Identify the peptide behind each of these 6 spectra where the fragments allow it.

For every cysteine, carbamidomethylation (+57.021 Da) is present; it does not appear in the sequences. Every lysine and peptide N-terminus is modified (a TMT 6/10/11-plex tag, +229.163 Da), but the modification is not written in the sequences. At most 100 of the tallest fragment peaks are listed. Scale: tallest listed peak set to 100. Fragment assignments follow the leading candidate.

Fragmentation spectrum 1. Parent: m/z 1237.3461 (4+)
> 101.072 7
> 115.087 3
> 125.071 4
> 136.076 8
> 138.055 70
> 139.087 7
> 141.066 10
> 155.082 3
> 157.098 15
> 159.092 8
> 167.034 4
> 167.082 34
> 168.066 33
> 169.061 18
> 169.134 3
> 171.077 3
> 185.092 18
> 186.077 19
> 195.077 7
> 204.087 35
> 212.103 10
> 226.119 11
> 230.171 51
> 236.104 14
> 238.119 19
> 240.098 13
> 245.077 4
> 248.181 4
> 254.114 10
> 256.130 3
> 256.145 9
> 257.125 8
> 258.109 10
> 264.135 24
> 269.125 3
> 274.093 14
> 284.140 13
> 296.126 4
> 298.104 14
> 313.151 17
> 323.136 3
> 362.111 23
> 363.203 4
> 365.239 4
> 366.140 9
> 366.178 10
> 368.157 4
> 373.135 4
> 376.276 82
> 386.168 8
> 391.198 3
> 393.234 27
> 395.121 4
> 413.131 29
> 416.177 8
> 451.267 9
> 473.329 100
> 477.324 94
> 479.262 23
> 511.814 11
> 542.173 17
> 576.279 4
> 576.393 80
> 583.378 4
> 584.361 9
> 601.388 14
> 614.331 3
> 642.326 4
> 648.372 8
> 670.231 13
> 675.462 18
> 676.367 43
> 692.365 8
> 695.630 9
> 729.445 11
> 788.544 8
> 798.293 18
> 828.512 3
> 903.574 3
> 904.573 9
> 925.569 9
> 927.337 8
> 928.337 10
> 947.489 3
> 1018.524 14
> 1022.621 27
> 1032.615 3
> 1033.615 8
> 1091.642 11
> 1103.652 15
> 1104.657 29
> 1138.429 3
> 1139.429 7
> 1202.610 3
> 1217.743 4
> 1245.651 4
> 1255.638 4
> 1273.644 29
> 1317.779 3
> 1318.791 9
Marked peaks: nothing assigned
Best candidate: unidentified

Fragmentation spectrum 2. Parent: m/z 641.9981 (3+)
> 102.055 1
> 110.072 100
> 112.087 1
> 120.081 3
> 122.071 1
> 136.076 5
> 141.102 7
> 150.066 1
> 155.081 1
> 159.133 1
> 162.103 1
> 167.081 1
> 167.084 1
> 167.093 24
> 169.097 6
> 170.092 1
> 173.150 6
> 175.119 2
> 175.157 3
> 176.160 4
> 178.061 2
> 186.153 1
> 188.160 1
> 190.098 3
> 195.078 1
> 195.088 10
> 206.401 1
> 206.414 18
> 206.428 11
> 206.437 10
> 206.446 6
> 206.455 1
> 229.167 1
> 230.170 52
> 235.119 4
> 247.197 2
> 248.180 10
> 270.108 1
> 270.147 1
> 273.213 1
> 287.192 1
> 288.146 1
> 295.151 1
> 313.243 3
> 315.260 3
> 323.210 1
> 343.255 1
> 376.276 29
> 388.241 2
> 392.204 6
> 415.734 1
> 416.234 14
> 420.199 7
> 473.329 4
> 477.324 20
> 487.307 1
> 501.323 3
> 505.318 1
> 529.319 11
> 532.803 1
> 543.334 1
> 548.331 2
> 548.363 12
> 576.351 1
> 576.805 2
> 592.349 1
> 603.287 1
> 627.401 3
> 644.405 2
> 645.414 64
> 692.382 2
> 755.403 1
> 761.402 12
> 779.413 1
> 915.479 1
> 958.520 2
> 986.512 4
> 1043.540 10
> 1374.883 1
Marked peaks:
376.276  y1
477.324  y2
548.363  y3
645.414  y4
323.210  y4^2+
532.803  y9^2+
287.192  b1
416.234  b2
529.319  b3
692.382  b4
627.401  y4-H2O
761.402  b5-H3PO4
915.479  b7-H3PO4
986.512  b8-H3PO4
1043.540  b9-H3PO4
388.241  a2
501.323  a3
141.102  internal PA-CO
155.081  internal PG
167.093  internal GH-CO
169.097  internal PA
195.088  internal GH
235.119  internal HP
270.147  internal PAT
420.199  internal PGAGH
102.055  imm(E)
110.072  imm(H)
136.076  imm(Y)
230.170  cleaved tag
Best candidate: GEIYS[Phospho]PGAGHPATK selected as M+1 99%
Mods: phosphorylation on S5; Formula: C77[13C]8H134N19[15N]2O27P; Order not fixed by the main ion series: P6-H10

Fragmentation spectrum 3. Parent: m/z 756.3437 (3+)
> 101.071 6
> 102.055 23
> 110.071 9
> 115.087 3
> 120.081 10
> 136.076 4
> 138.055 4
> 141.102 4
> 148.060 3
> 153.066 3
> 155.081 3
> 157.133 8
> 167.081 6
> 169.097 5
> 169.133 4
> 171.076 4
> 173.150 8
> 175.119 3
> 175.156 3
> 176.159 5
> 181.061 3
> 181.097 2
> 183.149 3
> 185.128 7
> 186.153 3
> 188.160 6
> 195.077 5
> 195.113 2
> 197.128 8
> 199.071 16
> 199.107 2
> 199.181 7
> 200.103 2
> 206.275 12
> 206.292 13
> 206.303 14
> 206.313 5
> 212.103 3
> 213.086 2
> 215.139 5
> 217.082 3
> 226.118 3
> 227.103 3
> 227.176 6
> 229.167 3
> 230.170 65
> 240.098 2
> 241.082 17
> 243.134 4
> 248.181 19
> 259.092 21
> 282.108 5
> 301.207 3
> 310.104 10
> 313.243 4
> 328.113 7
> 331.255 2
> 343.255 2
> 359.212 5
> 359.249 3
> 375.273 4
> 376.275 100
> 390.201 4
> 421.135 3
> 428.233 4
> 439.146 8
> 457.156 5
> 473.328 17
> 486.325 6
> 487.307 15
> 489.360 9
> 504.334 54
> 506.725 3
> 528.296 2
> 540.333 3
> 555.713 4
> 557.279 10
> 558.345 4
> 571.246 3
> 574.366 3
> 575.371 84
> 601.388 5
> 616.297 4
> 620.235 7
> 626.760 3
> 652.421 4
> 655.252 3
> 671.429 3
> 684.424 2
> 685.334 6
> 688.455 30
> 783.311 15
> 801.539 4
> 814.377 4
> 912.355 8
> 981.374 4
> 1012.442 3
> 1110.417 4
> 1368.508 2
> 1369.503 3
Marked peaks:
376.275  y1
504.334  y2
575.371  y3
688.455  y4
801.539  y5
359.212  b1
655.252  b3
783.311  b4
912.355  b5
359.249  y1-NH3
486.325  y2-H2O
487.307  y2-NH3
558.345  y3-NH3
671.429  y4-NH3
428.233  b2-H3PO4
557.279  b3-H3PO4
685.334  b4-H3PO4
814.377  b5-H3PO4
981.374  b6-H3PO4
1110.417  b7-H3PO4
1368.508  b9-H3PO4
157.133  internal LA-CO
185.128  internal LA
199.181  internal IL-CO
200.103  internal AQ
215.139  internal EI-CO
227.176  internal IL
241.082  internal EE-H2O
243.134  internal EI
259.092  internal EE
101.071  imm(Q)
102.055  imm(E)
230.170  cleaved tag
Best candidate: ES[Phospho]EQES[Phospho]EEEILAQK 99%
Mods: phosphorylation on S2 and phosphorylation on S6; Formula: C83[13C]8H151N19[15N]2O41P2; Precursor error: +1.4 ppm; Order not fixed by the main ion series: S2-E3, S6-E9

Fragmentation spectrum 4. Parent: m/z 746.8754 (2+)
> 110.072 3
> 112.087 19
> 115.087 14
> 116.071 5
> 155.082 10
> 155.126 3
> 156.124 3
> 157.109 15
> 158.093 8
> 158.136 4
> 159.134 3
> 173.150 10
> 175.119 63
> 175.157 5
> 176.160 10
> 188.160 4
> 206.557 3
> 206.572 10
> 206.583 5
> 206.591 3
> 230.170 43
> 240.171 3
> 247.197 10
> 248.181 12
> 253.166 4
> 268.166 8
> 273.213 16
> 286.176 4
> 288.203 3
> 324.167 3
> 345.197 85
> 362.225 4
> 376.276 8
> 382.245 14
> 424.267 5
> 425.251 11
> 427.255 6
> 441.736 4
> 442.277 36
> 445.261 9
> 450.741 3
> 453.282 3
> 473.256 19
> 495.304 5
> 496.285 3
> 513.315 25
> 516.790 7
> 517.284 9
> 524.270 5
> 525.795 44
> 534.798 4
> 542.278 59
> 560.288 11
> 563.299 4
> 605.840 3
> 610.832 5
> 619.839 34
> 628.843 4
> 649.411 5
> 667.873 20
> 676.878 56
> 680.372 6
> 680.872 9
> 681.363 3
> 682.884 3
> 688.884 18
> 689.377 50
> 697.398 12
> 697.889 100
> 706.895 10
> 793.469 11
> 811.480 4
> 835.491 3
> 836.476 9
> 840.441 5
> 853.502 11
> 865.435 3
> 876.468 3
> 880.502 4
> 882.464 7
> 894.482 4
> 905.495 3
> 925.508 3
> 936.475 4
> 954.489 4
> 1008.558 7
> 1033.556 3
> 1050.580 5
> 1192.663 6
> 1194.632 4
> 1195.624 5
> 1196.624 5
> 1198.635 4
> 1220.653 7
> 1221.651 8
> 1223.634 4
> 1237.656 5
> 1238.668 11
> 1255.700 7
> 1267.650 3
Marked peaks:
175.119  y1
288.203  y2
442.277  y4
513.315  y5
853.502  y8
427.255  y8^2+
345.197  b1
473.256  b2
157.109  y1-H2O
158.093  y1-NH3
424.267  y4-H2O
425.251  y4-NH3
496.285  y5-NH3
835.491  y8-H2O
836.476  y8-NH3
542.278  b3-H3PO4
882.464  b6-H3PO4
441.736  b6-H3PO4^2+
1220.653  b10-H3PO4
610.832  b10-H3PO4^2+
445.261  a2
697.889  precursor-H3PO4^2+
155.082  internal PG
268.166  internal PGL
112.087  imm(R-NH3)
230.170  cleaved tag
1221.651  b10-H3PO4 isotope
Best candidate: DQS[Phospho]PSRAPGLR 99%
Mods: phosphorylation on S3; Formula: C56[13C]4H103N19[15N]O22P; Precursor error: -2.4 ppm; Order not fixed by the main ion series: P4-R6, P8-G9

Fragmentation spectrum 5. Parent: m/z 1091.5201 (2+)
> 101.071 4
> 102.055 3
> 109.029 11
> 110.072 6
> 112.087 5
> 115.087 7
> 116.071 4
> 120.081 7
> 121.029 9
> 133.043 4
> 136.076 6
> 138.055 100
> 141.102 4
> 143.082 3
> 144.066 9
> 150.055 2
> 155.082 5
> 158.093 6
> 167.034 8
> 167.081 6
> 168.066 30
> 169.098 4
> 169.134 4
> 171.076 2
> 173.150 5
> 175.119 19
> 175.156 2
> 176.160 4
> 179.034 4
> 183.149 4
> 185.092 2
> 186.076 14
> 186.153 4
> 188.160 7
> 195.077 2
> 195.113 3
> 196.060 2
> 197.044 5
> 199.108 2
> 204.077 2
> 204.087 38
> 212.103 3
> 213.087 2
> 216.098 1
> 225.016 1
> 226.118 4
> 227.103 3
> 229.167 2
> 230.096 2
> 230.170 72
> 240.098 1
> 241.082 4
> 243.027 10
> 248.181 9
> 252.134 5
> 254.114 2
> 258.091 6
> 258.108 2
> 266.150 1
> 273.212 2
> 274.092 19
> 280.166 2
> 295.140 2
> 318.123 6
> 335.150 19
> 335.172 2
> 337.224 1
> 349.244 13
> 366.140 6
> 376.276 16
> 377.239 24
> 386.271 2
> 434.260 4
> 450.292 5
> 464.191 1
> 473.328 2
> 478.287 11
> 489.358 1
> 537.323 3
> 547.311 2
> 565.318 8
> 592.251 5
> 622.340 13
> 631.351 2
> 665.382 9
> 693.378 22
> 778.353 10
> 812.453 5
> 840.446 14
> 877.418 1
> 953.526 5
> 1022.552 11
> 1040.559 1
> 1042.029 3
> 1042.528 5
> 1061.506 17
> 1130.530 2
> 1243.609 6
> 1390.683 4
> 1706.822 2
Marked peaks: nothing assigned
Best candidate: not identified

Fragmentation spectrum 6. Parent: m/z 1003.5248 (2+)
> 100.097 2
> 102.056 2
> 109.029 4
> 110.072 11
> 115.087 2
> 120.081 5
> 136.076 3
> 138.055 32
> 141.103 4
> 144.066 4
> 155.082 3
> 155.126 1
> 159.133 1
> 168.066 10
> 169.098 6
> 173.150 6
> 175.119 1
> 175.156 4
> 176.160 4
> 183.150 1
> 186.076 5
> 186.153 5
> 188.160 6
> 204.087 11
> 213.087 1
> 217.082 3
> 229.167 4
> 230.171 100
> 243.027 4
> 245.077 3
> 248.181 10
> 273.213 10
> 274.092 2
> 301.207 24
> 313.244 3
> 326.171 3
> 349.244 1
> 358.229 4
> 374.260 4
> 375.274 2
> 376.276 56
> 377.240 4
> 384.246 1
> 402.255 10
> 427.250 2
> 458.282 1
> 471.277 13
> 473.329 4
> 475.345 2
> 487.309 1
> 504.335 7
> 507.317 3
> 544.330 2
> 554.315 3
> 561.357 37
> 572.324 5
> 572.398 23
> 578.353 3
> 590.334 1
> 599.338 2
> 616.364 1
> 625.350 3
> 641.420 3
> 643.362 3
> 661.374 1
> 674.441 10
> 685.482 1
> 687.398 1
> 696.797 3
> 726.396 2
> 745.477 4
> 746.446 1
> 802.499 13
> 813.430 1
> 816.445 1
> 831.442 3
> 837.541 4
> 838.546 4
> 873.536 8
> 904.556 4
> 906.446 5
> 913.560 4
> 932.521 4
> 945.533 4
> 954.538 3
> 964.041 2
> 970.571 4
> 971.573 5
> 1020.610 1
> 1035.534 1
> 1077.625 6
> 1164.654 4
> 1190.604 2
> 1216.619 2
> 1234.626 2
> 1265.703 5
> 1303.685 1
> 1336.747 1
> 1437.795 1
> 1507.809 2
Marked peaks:
376.276  y1
504.335  y2
561.357  y3
674.441  y4
745.477  y5
802.499  y6
873.536  y7
1020.610  y8
1077.625  y9
1164.654  y10
1265.703  y11
1336.747  y12
1437.795  y13
301.207  b1
402.255  b2
487.309  y2-NH3
544.330  y3-NH3
384.246  b2-H2O
471.277  b3-H3PO4
572.324  b4-H3PO4
643.362  b5-H3PO4
831.442  b7-H3PO4
1035.534  b9-H3PO4
1234.626  b12-H3PO4
273.213  a1
374.260  a2
954.538  precursor-H3PO4^2+
120.081  imm(F)
230.171  cleaved tag
Best candidate: ATS[Phospho]TATSGFAGAIGQK 85%; else ATSTAT[Phospho]SGFAGAIGQK 10%; else ATST[Phospho]ATSGFAGAIGQK 5%
Localization is not certain.
Mods: phosphorylation on S3; Formula: C78[13C]8H143N20[15N]2O30P; Precursor error: +3.2 ppm; Order not fixed by the main ion series: none

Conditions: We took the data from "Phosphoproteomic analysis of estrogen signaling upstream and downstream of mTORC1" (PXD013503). Species: Homo sapiens. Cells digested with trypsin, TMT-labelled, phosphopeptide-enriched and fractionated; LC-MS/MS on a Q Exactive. Instrument | Q Exactive.